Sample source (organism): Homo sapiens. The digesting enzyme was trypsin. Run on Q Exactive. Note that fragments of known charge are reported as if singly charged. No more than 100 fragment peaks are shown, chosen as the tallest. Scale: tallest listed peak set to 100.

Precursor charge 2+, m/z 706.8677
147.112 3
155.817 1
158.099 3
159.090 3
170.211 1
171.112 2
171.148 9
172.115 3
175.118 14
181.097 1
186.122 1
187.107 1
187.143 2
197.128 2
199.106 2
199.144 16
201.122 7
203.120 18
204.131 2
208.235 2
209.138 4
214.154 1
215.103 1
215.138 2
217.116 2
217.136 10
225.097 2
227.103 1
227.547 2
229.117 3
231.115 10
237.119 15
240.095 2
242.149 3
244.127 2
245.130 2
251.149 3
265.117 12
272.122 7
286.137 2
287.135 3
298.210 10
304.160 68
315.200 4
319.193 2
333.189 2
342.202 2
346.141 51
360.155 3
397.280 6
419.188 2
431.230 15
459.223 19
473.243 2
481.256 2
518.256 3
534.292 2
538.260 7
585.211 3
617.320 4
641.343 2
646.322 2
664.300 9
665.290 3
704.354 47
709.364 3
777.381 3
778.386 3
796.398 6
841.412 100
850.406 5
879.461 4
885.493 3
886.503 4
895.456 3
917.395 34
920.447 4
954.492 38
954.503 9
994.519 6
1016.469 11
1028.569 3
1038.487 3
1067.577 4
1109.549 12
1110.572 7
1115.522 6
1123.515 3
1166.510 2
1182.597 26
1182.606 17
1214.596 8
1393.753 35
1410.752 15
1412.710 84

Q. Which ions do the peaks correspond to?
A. 171.148: int VV-CO; 175.118: y1; 187.107: int SV; 199.144: int VV; 201.122: int DI-CO; 203.120: a2; 215.103: int VD; 225.097: int HS; 229.117: int DI; 231.115: b2; 251.149: int IH; 287.135: y2-NH3; 304.160: y2; 342.202: int DII; 346.141: b3; 419.188: y3; 431.230: a4; 459.223: b4; 518.256: y4; 534.292: y9++; 617.320: y5; 641.343: y11++; 704.354: y6; 709.364: b6; 778.386: b7-H2O; 796.398: b7; 841.412: y7; 895.456: b8; 954.503: y8; 1067.577: y9; 1109.549: b10; 1182.606: y10; 1412.710: p

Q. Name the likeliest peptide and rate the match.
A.
1. MVDIIHSVVDER, 90%

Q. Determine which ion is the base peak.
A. m/z 841.412 is labelled y7, which refers to the last 7 residues (HSVVDER), charge 1+.

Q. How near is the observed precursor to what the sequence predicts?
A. Calc. m/z 706.8638, error +5.6 ppm.

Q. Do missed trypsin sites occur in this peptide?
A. There are none.

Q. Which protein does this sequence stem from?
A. Propionyl-CoA carboxylase beta chain, mitochondrial (PCCB, P05166), residues 316 to 327.